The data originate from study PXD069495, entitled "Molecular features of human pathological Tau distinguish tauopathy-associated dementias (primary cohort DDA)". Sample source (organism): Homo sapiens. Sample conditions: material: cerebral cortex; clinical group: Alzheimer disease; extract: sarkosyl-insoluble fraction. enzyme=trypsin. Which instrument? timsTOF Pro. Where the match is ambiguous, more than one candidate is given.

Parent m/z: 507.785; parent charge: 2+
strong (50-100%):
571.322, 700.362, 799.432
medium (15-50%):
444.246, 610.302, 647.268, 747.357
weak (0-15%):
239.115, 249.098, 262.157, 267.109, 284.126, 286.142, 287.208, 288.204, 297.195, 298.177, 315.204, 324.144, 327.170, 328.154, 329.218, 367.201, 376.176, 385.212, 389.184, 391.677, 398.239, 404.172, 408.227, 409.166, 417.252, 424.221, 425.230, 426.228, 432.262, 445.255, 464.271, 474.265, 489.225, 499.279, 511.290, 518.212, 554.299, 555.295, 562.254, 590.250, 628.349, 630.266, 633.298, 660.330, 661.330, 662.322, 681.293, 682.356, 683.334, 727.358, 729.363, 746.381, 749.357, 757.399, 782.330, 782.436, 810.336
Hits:
- SKVEPGELR	99%
Formula: C43H75N13O15; Matched intensity: 62%; Organism: Homo sapiens; Specificity: one end was not made by the enzyme; Order not shown by the fragments: L8-R9
Annotated peaks:
  288.204 y2 +LR
  417.252 y3 +E
  474.265 y4 +G
  571.322 y5 +P
  700.362 y6 +E
  799.432 y7 +V
  464.271 y8^2+ +K
  315.204 b3 +SKV
  444.246 b4 +E
  727.358 b7 +PGE
  554.299 y5-NH3
  682.356 y6-H2O
  683.334 y6-NH3
  297.195 b3-H2O
  298.177 b3-NH3
  426.228 b4-H2O
  287.208 a3
  284.126 internal EPG